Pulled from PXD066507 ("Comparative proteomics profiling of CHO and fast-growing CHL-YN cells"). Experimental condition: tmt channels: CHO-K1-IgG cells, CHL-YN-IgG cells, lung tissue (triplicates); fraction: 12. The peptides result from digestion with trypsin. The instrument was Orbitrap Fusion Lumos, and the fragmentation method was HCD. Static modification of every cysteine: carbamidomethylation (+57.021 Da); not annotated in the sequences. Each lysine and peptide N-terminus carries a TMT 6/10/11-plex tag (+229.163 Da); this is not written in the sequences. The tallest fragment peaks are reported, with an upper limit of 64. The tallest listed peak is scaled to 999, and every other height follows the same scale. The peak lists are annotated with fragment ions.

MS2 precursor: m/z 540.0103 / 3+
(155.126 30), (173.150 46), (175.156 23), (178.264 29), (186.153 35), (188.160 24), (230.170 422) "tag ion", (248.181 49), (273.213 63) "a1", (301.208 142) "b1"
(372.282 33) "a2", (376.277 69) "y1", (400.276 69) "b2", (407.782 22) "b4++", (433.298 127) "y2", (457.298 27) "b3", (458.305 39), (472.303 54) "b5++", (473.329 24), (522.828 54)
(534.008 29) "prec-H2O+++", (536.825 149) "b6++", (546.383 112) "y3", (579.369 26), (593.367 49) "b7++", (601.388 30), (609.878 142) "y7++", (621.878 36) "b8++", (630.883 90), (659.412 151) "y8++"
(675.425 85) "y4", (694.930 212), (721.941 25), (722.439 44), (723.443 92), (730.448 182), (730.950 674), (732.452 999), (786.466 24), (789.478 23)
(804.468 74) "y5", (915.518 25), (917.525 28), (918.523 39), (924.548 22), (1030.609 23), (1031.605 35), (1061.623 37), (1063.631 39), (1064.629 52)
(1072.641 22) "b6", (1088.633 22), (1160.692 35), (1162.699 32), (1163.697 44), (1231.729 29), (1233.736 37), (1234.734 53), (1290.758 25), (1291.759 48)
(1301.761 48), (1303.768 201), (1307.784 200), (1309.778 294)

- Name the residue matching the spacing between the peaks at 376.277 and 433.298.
  gap=57.021; residue=glycine (G); residue mass=57.021

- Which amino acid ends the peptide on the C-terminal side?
  Lysine [K].

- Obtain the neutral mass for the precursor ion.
  1617.009 Da [(m/z − 1.00728) × 3].

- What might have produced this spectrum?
  #1 AVGKEELGK | 0.99

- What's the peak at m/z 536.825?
  The peak at m/z 536.825 is b6++: the first 6 residues (AVGKEE), charge 2+.

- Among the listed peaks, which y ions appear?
  y1, y2, y3, y4, y5, y7 and y8.

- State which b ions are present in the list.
  b1, b2, b3, b4, b5, b6, b7 and b8.